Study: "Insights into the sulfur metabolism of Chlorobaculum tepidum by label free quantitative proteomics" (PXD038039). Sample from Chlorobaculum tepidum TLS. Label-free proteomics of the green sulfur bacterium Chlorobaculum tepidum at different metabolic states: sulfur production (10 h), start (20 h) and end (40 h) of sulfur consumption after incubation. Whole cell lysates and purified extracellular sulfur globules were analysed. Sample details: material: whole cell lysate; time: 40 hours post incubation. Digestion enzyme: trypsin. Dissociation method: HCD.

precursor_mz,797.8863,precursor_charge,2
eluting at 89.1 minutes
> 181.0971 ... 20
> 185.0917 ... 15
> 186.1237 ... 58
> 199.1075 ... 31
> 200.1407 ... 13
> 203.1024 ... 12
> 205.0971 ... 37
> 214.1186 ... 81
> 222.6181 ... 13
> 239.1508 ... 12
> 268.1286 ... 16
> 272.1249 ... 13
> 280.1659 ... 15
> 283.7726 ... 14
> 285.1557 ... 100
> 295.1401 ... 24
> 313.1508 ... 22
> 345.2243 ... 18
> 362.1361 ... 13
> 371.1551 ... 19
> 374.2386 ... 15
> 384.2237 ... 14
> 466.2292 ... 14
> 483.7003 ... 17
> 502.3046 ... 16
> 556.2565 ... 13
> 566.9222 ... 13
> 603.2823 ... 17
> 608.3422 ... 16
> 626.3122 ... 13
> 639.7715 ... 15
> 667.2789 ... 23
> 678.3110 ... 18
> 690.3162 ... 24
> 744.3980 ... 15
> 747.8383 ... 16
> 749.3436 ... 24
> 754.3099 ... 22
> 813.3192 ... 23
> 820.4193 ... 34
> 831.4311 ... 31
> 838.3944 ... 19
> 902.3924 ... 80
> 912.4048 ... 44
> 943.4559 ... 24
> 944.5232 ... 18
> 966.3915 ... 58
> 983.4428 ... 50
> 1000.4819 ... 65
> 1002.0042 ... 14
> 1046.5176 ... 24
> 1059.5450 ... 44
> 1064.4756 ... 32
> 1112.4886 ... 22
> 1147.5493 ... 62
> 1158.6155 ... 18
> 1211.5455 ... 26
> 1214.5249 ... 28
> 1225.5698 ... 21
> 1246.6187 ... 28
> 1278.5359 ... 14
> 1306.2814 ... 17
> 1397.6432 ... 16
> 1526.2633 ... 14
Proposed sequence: NVAVFGGGNTAM(+15.99)DAVR
Reliability: 90%
Other candidates: none found
Mods: oxidation on M12
Molecular formula: C66H107N21O23S
Precursor error: +0.7 ppm
Backbone bonds with an ion: 5 of 15
Protein match: Glutamate synthase, small subunit (gltD-1, Q8KF59)
Residues: 284-299
Measured neutral mass: 1593.758 Da
Residues the ladder does not order: N1-V2, G6-D13, A14-R16
Explained peaks: 345.22 is y3+, 1064.48 is y11+, 1211.55 is y12+, 214.12 is b2+, 285.16 is b3+, 384.22 is b4+, 943.46 is y10-CH4SO+, 1000.48 is y11-CH4SO+, 1147.55 is y12-CH4SO+, 1246.62 is y13-CH4SO+, 268.13 is b3-NH3+, 186.12 is a2+